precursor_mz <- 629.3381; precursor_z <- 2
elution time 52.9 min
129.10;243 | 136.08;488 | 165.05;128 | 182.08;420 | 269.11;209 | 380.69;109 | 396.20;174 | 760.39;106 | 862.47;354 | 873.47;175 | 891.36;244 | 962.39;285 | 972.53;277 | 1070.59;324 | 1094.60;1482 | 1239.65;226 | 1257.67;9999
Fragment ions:
  182.08 y1+
  269.11 y2+
  862.47 y7+
  396.20 b3+
  760.39 b6-NH3+
  380.69 b6-NH3++
  873.47 b7-NH3+
  972.53 b8-NH3+
  1257.67 p+
  136.08 Imm-Y
Peptide candidates:
  (pyro)-QQRPQRLVSY | 0.90
Chemical formula: C55H88N18O16
Monoisotopic mass: 1256.6626 Da
Mass error: -0.7 ppm
Backbone bonds with an ion: 3 of 9
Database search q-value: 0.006
Taxon: Homo sapiens
Precursor neutral mass: 1256.662 Da
Order not fixed by the main ion series: Q1-R3, P4-V8

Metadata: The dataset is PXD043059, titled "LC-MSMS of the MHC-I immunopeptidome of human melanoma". Sample: Homo sapiens. Conditions of this sample: extract: MHC class I immunoprecipitated peptides. Prep note: protease digestion skipped. Spectra from orbitrap.